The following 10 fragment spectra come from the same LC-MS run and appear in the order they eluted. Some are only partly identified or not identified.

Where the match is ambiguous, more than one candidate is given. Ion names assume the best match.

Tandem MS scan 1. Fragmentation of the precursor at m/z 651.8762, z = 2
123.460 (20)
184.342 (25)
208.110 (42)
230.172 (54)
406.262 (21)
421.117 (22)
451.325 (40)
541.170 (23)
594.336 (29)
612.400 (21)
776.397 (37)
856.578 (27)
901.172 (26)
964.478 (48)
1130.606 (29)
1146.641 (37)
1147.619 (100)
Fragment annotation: none made
Sequences that fit: none found

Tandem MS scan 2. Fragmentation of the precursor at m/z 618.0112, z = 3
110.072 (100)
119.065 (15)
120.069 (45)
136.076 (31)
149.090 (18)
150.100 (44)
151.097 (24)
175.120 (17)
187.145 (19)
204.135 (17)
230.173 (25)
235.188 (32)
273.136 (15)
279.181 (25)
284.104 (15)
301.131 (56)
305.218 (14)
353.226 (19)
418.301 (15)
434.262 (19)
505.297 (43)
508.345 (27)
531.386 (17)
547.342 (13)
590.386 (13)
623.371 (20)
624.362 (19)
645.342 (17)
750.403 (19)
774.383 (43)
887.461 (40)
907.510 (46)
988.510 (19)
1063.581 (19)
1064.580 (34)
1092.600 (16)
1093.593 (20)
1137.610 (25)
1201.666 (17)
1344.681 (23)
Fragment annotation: none made
Sequences that fit: unknown

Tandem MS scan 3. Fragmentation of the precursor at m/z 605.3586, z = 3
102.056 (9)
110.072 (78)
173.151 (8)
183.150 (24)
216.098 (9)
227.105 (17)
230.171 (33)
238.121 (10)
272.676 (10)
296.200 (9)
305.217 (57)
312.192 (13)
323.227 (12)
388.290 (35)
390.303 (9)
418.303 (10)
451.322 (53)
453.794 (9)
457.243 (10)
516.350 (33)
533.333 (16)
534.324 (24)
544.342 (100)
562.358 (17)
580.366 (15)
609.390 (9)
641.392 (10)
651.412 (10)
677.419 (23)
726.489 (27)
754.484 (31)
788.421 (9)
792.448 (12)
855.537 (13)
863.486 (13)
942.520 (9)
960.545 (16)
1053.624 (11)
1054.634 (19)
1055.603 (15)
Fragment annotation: none made
Sequences that fit: unknown

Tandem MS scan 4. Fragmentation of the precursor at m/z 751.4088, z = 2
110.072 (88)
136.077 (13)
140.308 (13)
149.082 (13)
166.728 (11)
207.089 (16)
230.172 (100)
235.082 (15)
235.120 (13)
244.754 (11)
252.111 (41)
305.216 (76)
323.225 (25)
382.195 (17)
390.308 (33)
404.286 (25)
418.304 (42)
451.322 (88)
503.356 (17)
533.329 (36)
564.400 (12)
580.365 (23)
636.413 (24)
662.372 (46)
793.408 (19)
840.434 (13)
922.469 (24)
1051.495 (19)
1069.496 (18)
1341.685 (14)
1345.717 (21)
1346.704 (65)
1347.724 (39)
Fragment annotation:
451.322 y1+
580.365 y2+
418.304 b1+
533.329 b2+
662.372 b3+
793.408 b4+
922.469 b5+
1051.495 b6+
390.308 a1+
305.216 whole tag
Sequences that fit: {"[TMTpro]-IDEMEEK[TMTpro]": "90%"}
Calculated monoisotopic mass: 1500.7991 Da
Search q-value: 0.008
Species: Mus musculus
Residues whose order the peaks leave open: none

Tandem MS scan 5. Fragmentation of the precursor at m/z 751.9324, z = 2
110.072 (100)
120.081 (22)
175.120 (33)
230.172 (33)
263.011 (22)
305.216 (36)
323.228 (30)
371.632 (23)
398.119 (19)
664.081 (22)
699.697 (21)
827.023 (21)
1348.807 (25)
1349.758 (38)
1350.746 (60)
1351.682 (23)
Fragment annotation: none made
Sequences that fit: unknown

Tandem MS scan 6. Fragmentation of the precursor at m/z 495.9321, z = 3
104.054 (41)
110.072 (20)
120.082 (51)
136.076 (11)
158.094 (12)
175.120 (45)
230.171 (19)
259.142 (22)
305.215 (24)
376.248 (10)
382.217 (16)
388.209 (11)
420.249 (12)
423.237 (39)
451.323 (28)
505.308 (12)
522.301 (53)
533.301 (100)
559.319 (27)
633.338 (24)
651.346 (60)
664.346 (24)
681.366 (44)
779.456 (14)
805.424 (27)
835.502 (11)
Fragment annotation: none made
Sequences that fit: unknown

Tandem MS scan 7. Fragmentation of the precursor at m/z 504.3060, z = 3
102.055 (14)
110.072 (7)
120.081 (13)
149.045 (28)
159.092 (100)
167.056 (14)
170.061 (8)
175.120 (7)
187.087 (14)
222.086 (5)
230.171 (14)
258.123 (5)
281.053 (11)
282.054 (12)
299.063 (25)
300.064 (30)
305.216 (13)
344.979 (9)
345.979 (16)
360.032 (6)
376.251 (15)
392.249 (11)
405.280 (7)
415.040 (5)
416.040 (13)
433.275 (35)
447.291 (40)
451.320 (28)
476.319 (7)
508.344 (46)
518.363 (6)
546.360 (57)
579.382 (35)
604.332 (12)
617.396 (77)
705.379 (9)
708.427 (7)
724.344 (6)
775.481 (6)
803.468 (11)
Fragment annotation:
451.320 y1+
508.344 y2+
579.382 y3+
708.427 y4+
376.251 b1+
447.291 b2+
546.360 b3+
617.396 b4+
803.468 b5+
518.363 a3+
775.481 a5+
258.123 int AW
102.055 imm E
159.092 imm W
305.216 whole tag
Sequences that fit: {"[TMTpro]-AAVAWEAGK[TMTpro]": "90%"}
Calculated monoisotopic mass: 1509.8801 Da
Residues whose order the peaks leave open: none

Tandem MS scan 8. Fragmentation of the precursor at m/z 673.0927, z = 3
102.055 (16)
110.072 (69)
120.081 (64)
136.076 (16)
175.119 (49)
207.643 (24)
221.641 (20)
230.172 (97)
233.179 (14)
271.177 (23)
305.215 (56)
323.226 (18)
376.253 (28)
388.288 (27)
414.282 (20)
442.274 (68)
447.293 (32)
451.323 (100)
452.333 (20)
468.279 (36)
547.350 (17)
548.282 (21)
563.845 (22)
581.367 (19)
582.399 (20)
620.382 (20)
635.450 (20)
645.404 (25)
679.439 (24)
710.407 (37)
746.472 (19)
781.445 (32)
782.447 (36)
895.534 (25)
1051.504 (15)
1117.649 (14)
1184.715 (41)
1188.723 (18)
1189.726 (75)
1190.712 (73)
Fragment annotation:
451.323 y1+
679.439 y3+
563.845 b4++
620.382 b5++
442.274 b2-NH3++
102.055 imm E
136.076 imm Y
305.215 whole tag
Sequences that fit: {"[TMTpro]-K[TMTpro]YPELVLDK[TMTpro]": "45%"}

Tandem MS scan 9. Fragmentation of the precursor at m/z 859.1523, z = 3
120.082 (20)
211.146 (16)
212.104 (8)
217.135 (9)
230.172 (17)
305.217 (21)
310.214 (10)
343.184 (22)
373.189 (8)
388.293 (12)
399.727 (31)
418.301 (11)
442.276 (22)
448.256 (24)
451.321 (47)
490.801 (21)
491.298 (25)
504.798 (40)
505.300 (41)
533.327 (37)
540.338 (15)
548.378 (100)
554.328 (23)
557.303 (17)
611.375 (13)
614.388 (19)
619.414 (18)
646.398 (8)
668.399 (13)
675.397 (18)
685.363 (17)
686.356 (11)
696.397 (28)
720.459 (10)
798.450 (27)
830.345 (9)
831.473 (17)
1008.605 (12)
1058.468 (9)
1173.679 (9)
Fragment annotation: none made
Sequences that fit: unknown

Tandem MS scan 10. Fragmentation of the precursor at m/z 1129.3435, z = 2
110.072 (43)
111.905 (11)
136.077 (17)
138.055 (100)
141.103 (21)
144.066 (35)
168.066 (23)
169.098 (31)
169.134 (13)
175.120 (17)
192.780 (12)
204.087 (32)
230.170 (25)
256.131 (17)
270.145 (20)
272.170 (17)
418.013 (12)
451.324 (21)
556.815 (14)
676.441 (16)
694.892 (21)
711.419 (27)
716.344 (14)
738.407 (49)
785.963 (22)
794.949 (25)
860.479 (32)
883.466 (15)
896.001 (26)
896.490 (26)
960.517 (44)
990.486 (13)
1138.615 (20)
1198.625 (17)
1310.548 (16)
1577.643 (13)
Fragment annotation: none made
Sequences that fit: unidentified

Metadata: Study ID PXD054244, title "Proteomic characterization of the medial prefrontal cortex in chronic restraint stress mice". Organism: Mus musculus. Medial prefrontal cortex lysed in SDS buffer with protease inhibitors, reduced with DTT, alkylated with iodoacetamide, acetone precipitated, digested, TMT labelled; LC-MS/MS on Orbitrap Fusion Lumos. Sample details: material: medial prefrontal cortex. enzyme=trypsin. Source instrument: Orbitrap Fusion Lumos.